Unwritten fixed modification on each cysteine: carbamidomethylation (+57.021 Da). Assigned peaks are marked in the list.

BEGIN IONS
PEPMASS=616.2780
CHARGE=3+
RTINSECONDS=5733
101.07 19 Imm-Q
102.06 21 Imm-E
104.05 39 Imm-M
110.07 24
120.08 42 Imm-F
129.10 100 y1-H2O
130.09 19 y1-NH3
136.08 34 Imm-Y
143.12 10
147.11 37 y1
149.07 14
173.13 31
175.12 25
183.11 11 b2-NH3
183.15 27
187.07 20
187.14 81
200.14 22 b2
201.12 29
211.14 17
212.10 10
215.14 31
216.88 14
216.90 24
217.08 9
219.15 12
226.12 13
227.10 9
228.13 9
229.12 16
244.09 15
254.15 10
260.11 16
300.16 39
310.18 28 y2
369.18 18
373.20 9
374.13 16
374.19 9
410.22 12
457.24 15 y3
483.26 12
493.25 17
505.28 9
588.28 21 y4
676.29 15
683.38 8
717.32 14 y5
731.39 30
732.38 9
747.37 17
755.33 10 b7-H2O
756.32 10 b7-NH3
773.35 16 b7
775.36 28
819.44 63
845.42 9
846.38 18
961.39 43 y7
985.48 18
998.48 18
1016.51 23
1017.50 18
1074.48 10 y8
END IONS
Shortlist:
* AKDQNESLDEEMFYK	99%
Modifications: none; Share of listed intensity explained: 37%; Protein match: Fermitin family homolog 2 (FERMT2, Q96AC1); Position in protein: 660-674; Taxon: Homo sapiens

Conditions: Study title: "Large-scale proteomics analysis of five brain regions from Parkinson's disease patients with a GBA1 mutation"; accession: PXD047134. organism=Homo sapiens. Recorded for this sample: material: brain tissue; clinical group: control. The proteins had been digested by trypsin. The instrument in this experiment was Q Exactive HF; ions were fragmented by HCD.